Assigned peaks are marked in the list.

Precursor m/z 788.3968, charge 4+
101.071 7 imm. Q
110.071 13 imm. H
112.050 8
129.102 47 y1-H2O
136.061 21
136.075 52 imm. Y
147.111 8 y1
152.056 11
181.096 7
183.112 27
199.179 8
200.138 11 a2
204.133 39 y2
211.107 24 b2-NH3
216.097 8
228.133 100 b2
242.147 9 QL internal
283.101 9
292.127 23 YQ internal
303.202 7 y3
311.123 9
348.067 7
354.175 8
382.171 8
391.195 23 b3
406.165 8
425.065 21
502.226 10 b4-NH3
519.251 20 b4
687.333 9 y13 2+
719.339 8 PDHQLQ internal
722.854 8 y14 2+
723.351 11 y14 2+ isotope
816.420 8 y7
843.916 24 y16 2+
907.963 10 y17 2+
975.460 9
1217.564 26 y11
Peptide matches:
#1 LNYQLNPDHQLQLEAGVSAQDRENNVGK (90%)
Modifications: none
Elemental formula: C133H212N42O47
Precursor error: +2.9 ppm
Intensity explained: 75%
Protein match: Iron-regulated outer membrane virulence protein (irgA, P0C6R0)
Taxon: Vibrio cholerae
Measured neutral mass: 3149.558 Da

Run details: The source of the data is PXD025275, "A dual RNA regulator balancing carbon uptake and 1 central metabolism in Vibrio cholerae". Source species: Vibrio cholerae O1 biovar El Tor str. N16961. Sample conditions: material: cell lysate immunoprecipitate; genotype: wild type with empty vector control; treatment: anti-FLAG pull-down; medium: LB; time: mid-log phase. Enzyme: trypsin. Mass spectrometer: Q Exactive Plus. Fragmentation method: HCD.